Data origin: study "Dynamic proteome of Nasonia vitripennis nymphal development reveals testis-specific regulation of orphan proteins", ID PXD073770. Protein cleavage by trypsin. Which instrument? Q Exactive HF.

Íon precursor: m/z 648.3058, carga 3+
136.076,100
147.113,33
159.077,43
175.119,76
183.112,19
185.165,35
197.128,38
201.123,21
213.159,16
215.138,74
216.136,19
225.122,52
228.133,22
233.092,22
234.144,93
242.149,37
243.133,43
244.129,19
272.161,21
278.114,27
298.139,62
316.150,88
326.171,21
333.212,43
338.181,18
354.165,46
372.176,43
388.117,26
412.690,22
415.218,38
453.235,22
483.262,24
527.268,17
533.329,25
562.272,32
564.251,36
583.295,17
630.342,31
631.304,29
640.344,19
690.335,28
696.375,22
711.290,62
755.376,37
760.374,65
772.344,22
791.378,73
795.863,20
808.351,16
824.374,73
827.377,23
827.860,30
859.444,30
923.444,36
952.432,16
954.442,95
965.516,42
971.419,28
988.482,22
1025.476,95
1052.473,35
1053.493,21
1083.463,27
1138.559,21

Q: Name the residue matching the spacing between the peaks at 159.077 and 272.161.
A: Here the gap is 113.084, a match for leucine or isoleucine (L/I) with its residue mass of 113.084.

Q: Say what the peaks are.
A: {"175.119": "y1", "338.181": "y2", "562.272": "y4", "690.335": "y5", "791.378": "y6", "954.442": "y7", "1025.476": "y8", "1138.559": "y9", "772.344": "y12^2", "159.077": "b2", "272.161": "b3", "827.860": "y13-NH3^2", "136.076": "Y immonium"}

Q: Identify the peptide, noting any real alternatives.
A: SALQEEM(+15.99)IAYTQSHYR
How sure: 99%
Other possibilities: n/a
Likely interfering peptide: ELEVLM(+15.99)M(+15.99)QNR, 2+, precursor 647.81. Ions: b2 243.133, b3 372.176, y4 564.251, y5 711.290, y6 824.374, y7 923.444